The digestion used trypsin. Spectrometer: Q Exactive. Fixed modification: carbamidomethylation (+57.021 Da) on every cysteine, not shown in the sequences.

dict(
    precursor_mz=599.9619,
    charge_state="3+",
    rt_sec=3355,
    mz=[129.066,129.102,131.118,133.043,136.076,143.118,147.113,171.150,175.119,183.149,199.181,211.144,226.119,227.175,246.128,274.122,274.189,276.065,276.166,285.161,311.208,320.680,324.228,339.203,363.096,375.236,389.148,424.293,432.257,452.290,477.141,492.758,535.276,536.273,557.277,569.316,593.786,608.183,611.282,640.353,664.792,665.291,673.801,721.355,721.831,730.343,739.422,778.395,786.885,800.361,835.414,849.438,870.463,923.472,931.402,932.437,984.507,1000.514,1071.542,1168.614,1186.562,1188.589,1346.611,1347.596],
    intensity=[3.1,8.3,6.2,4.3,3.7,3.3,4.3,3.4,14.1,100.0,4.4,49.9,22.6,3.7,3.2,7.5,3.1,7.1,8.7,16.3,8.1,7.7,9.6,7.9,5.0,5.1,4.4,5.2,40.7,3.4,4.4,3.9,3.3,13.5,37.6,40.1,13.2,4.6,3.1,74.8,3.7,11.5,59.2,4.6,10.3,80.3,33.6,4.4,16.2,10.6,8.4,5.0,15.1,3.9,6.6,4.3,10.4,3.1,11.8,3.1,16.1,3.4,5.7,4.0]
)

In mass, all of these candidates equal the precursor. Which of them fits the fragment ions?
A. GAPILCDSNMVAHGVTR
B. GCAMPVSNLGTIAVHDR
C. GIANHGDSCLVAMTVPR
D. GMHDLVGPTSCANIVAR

It's A: GAPILCDSNMVAHGVTR.

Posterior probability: 99%
What each peak is: int(PI-CO) at 183.149, y13++ at 730.343, y6 at 640.353, y12++ at 673.801, int(PI) at 211.144, y4 at 432.257, y5 at 569.316, y15+++ at 557.277, y7 at 739.422, b3 at 226.119, y5++ at 285.161, y14++ at 786.885, y11 at 1186.562, y8 at 870.463, y1 at 175.119, y10++ at 536.273, y11++ at 593.786, y10 at 1071.542, y12-NH3++ at 665.291, y9 at 984.507, y13-NH3++ at 721.831, int(PIL) at 324.228, y2 at 276.166, y15++ at 835.414, a4 at 311.208, b4 at 339.203, y6++ at 320.680, int(LC) at 274.122, int(CD) at 276.065, a5 at 424.293, y3 at 375.236, int(CDS) at 363.096, int(IL-CO) at 199.181, int(LCD) at 389.148, int(CDSN) at 477.141, Imm-C(cam) at 133.043, y9++ at 492.758, y12-H2O++ at 664.792, int(IL) at 227.175, b5 at 452.290, int(LC-CO) at 246.128, b2 at 129.066